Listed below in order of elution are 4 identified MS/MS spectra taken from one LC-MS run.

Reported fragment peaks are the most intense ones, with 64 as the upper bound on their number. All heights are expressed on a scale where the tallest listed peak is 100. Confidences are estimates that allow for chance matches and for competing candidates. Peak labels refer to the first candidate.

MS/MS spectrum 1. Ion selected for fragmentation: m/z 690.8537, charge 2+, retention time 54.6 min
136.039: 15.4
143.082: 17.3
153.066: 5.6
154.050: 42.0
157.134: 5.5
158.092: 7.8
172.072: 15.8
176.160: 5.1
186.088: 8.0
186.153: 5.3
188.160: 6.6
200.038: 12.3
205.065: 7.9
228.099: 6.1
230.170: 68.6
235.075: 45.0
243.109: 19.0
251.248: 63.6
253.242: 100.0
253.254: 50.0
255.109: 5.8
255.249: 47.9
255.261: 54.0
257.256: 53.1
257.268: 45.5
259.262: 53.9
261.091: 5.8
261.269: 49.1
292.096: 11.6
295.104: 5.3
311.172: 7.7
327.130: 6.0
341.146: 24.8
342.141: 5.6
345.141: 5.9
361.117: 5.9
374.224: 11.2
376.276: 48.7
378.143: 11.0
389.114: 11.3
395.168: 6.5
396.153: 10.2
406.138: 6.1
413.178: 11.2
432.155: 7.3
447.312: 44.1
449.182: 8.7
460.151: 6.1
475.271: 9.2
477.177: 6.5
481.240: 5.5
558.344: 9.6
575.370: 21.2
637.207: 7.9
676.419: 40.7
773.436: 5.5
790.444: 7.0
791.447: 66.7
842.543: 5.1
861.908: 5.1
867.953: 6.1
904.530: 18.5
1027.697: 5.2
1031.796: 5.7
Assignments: 230.17 [intact tag] | 791.45 [y5] | 376.28 [y1] | 235.08 [b2] | 447.31 [y2] | 676.42 [y4] | 575.37 [y3] | 243.11 [internal GNA] | 904.53 [y6] | 292.10 [b3] | 389.11 [b4-NH3] | 413.18 [b5-CH4SO] | 378.14 [a4] | 558.34 [y3-NH3] | 449.18 [a5] | 477.18 [b5] | 228.10 [b3-CH4SO] | 406.14 [b4] | 460.15 [b5-NH3] | 327.13 [internal DTQ-H2O] | 345.14 [internal DTQ] | 342.14 [b4-CH4SO] | 773.44 [y5-H2O]
Putative peptide: SM(+15.99)GNAIDTQAK(+229.16) [almost certain]
Theoretical neutral mass: 1379.6918 Da | From protein: Malate dehydrogenase (MGAL_10B049307, Q3S892) | Measured neutral mass: 1379.693 Da

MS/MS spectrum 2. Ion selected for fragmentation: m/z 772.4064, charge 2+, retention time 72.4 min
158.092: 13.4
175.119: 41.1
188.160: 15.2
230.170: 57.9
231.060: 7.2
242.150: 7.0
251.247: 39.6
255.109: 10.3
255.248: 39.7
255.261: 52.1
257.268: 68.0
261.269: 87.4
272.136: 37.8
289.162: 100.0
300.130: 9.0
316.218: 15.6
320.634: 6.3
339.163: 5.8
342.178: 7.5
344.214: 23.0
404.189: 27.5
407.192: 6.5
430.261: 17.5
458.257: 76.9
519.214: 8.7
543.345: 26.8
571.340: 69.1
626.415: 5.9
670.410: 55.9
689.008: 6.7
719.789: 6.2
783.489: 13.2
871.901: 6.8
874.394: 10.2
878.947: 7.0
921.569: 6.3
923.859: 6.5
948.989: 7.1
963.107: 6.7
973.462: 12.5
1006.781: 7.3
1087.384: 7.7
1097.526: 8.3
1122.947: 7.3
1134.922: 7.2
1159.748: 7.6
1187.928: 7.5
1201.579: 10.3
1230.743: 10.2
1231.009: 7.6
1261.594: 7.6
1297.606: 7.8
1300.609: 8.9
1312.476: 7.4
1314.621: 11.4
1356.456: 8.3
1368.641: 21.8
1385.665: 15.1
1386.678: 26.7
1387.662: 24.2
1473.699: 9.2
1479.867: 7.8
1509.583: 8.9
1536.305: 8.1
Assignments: 289.16 [y2] | 458.26 [b2] | 571.34 [b3] | 230.17 [intact tag] | 670.41 [b4] | 175.12 [y1] | 272.14 [y2-NH3] | 404.19 [y3] | 543.35 [a3] | 344.21 [b1] | 430.26 [a2] | 316.22 [a1] | 158.09 [y1-NH3] | 783.49 [b5] | 973.46 [y8] | 874.39 [y7] | 519.21 [y4] | 231.06 [internal DN(+0.98)] | 242.15 [internal IQ]
Putative peptide: (+229.16)-NNIVIQNDN(+0.98)NR [almost certain]
Theoretical neutral mass: 1542.7953 Da | Measured neutral mass: 1542.798 Da

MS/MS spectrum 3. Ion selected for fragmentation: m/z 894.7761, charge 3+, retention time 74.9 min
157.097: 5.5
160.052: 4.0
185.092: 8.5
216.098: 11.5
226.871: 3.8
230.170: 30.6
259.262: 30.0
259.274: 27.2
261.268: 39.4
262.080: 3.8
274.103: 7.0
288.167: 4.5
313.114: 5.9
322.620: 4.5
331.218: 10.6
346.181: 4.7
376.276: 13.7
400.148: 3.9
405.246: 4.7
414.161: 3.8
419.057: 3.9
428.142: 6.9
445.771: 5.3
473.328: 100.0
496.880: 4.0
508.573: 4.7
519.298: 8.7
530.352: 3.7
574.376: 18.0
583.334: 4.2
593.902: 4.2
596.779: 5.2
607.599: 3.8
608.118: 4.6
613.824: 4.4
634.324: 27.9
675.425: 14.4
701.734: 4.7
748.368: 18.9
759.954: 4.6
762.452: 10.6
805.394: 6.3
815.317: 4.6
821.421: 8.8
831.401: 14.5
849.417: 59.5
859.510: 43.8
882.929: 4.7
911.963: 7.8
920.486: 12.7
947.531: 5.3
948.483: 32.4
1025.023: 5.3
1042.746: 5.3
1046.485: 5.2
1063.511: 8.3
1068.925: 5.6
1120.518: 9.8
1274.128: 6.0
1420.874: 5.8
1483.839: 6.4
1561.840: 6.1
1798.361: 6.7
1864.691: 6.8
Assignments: 473.33 [y2] | 849.42 [b6] | 859.51 [y6] | 948.48 [b7] | 230.17 [intact tag] | 634.32 [b4] | 748.37 [b5] | 574.38 [y3] | 831.40 [b6-H2O] | 675.43 [y4] | 376.28 [y1] | 920.49 [a7] | 216.10 [internal NT] | 762.45 [y5] | 331.22 [b1] | 821.42 [a6] | 519.30 [b3] | 185.09 [internal PS] | 1063.51 [b8] | 274.10 [internal N(+0.98)GT] | 157.10 [internal PS-CO] | 1046.49 [b8-NH3]
Putative peptide: (+229.16)-TTSDNTVN(+0.98)GTGDSQTNPSTTPK(+229.16) [highly likely]
Theoretical neutral mass: 2681.3034 Da | From protein: Nucleoporin NDC1 (MGAL_10B067623, A0A8B6CP56) | Measured neutral mass: 2681.306 Da

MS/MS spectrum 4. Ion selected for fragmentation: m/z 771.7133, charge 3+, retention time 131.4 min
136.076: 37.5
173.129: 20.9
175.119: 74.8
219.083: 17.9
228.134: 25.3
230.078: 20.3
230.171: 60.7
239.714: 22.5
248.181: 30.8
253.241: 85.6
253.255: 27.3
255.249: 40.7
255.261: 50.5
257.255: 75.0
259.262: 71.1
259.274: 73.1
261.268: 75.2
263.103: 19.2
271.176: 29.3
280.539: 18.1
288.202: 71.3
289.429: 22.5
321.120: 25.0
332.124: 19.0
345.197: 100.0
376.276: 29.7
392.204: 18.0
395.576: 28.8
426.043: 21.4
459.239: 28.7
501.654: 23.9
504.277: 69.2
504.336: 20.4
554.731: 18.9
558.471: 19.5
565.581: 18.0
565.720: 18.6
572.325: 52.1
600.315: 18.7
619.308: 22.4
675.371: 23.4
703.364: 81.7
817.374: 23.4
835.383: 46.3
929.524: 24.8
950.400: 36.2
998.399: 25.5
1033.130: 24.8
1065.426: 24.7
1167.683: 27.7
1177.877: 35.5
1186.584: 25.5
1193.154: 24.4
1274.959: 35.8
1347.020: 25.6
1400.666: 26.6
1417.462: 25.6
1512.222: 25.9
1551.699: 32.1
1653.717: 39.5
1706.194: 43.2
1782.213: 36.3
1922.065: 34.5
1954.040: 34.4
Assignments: 345.20 [b1] | 703.36 [b4] | 175.12 [y1] | 288.20 [y2] | 504.28 [y4] | 230.17 [intact tag] | 572.33 [b3] | 835.38 [y7] | 136.08 [immonium Y] | 950.40 [y8] | 271.18 [y2-NH3] | 459.24 [b2] | 929.52 [b6] | 1065.43 [y9] | 675.37 [a4] | 817.37 [y7-H2O] | 619.31 [y5]
Putative peptide: (+229.16)-N(+0.98)NLMILYRDDSEDSEIR [highly likely]
Theoretical neutral mass: 2312.1157 Da | From protein: Vitellogenin domain-containing protein (MGAL_10B068583, A0A8B6DJL7) | Measured neutral mass: 2312.118 Da

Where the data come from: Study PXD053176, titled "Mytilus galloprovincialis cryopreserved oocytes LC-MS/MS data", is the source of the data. This one is from Mytilus galloprovincialis. The proteins had been digested by trypsin. The instrument in this experiment was LTQ Orbitrap Elite.